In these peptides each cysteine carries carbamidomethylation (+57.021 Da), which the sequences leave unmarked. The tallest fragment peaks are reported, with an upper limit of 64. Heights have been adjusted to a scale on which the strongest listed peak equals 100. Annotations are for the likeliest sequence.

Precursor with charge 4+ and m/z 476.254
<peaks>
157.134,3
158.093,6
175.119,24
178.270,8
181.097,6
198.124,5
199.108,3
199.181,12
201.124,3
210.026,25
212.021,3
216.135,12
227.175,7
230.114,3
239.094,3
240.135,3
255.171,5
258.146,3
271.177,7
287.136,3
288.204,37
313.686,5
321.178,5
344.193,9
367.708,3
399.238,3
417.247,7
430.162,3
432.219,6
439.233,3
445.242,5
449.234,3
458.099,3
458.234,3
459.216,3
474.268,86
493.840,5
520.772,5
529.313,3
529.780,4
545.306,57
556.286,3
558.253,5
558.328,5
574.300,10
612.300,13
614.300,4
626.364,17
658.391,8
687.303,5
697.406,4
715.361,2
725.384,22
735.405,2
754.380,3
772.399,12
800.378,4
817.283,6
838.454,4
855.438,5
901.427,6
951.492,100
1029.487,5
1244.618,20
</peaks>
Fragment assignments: 158.093 (y1-NH3+), 175.119 (y1+), 198.124 (b2-H2O+), 199.108 (b2-NH3+), 216.135 (b2+), 230.114 (int QT), 240.135 (int EK-H2O), 258.146 (int EK), 271.177 (y2-NH3+), 288.204 (y2+), 344.193 (b3+), 399.238 (y3-H2O+), 417.247 (y3+), 430.162 (int ENAD), 445.242 (b4+), 474.268 (y4+), 520.772 (b9-H2O++), 529.780 (b9++), 545.306 (y5+), 558.328 (b5+), 614.300 (b11-NH3++), 658.391 (y6+), 855.438 (b16-H2O++), 1244.618 (b11+)
Rank 1: SKQTLEKENADLAGELR
Assignment confidence: confident, 99%
Runners-up: none
Formula: C79H136N24O30
Cleavages seen: 11 of 16
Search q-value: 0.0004
Protein match: Myosin-11 (Myh11, O08638)
Neutral mass: 1900.987 Da
Order taken from the database: S1-K2, E6-N9, A10-D11

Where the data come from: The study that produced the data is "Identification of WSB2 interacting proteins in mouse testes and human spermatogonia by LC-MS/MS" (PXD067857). The study covers Homo sapiens and Mus musculus. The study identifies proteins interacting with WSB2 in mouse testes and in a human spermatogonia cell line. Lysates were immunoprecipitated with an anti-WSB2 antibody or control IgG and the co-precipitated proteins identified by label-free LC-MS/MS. Sample conditions: material: testis lysate; treatment: control IgG pull-down. The protease used was trypsin. Instrument of acquisition: Orbitrap Fusion Lumos. Multiply charged fragments may be listed at their singly charged m/z, since the data were charge-deconvoluted.